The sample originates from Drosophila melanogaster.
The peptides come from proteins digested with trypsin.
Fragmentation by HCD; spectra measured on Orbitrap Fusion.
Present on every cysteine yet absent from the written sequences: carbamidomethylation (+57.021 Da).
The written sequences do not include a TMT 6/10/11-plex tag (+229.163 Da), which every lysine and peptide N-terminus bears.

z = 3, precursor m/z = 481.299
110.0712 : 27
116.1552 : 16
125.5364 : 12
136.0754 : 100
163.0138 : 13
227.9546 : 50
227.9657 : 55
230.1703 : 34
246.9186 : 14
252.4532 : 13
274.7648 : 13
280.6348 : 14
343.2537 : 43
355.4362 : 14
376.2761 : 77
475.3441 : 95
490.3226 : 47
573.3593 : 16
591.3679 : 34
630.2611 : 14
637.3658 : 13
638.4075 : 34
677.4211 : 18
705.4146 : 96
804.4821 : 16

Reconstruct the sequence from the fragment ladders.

The 3+ precursor ion, m/z 481.299, has neutral mass 1440.875 Da.

In the y series, reading runs from the C-terminus and begins at water plus a proton (19.018):
y1 376.2761: +357.2583 = K(+229.16)
y2 475.3441: +99.0680 = V
y3 638.4075: +163.0634 = Y
Step from the final y ion to the whole peptide (MH+): 803.47 = a gap, not read here

Reading the b ions from the N-terminus, with a proton (1.007) as the start:
b1 343.2537: +342.2464 = L/I with the terminal +229.16
b2 490.3226: +147.0689 = F
b3 591.3679: +101.0453 = T
b4 705.4146: +114.0467 = N
b5 804.4821: +99.0675 = V
From the final b ion to the full peptide (MH+, water subtracted): 619.39 = a gap, not read here

The match is the peptide LFTNVYVK. Its calculated mass is 1440.875 Da. Caveat: nothing in these steps tells L from I.

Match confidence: firm
Ions assigned: 136.0754 -> Imm-Y; 230.1703 -> intact tag; 343.2537 -> b1; 376.2761 -> y1; 475.3441 -> y2; 490.3226 -> b2; 573.3593 -> b3-H2O; 591.3679 -> b3; 638.4075 -> y3; 677.4211 -> a4; 705.4146 -> b4; 804.4821 -> b5